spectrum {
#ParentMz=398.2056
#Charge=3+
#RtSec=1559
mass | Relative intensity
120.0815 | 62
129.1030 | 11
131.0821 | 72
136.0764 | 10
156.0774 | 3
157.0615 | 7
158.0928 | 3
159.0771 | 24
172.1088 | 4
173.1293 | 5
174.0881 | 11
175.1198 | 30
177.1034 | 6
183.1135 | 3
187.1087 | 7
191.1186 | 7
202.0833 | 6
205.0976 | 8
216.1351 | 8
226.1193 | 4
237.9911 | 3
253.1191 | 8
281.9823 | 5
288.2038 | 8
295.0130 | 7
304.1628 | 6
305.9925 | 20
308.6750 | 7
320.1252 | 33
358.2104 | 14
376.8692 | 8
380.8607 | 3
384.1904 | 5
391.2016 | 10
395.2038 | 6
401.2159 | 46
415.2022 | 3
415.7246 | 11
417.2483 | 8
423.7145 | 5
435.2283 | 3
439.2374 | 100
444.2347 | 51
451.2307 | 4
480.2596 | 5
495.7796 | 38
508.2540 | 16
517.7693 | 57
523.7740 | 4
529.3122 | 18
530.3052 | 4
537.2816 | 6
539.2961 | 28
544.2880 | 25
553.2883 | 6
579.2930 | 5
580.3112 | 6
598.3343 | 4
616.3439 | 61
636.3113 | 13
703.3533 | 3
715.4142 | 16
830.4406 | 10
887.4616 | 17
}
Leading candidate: SAFGDVSKPER, 99%
Formula: C51H81N15O18
Precursor error: +5.5 ppm
Matched intensity: 61%
Species: Homo sapiens
Order not fixed by the main ion series: none
Peak identities: y_1+ (175.1198) | y_2+ (304.1628) | y_3+ (401.2159) | y_4+ (529.3122) | y_5+ (616.3439) | y_5++ (308.6750) | y_6+ (715.4142) | y_6++ (358.2104) | y_7+ (830.4406) | y_7++ (415.7246) | y_8+ (887.4616) | y_8++ (444.2347) | y_9++ (517.7693) | y_10++ (553.2883) | b_2+ (159.0771) | y_1-NH3+ (158.0928) | y_3-NH3+ (384.1904) | y_5-H2O+ (598.3343) | y_8-H2O++ (435.2283) | y_10-H2O++ (544.2880) | a_2+ (131.0821) | internal FG-CO (177.1034) | internal VS (187.1087) | internal FG (205.0976) | internal SK (216.1351) | internal FGD (320.1252) | imm(F) (120.0815)

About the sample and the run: Sample: Homo sapiens. Fragmented by HCD.